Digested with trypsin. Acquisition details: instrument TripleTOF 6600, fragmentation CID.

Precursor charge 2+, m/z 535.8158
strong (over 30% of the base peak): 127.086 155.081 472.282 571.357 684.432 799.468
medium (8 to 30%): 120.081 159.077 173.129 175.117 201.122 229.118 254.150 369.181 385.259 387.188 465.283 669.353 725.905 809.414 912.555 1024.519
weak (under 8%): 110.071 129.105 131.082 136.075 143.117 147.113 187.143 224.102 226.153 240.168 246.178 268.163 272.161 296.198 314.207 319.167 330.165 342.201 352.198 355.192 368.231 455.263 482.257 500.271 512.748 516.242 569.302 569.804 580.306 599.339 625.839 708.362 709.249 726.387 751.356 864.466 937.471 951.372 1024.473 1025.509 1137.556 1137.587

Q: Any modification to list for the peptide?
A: Modifications to report: none.

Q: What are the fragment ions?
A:
  175.12 y1 +R
  385.26 y3 +PL
  472.28 y4 +S
  571.36 y5 +V
  684.43 y6 +L
  799.47 y7 +D
  912.56 y8 +L
  159.08 b2 +GT
  272.16 b3 +L
  387.19 b4 +D
  500.27 b5 +L
  599.34 b6 +V
  368.23 y3-NH3
  455.26 y4-NH3
  254.15 b3-H2O
  369.18 b4-H2O
  482.26 b5-H2O
  131.08 a2
  201.12 internal-LD-CO
  229.12 internal-LD
  330.17 internal-TLD
  342.20 internal-LDL

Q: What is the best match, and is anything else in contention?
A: {"GTLDLVSPLR": "99%"}

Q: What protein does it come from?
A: 11S seed storage protein (G4B88_024690, A0A7J6GWL5), residues 282 to 291 (other genes whose proteins hold it: 8).

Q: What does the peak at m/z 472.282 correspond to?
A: The peak at m/z 472.282 is the ion y4, which here means the last 4 residues (SPLR), charge 1+.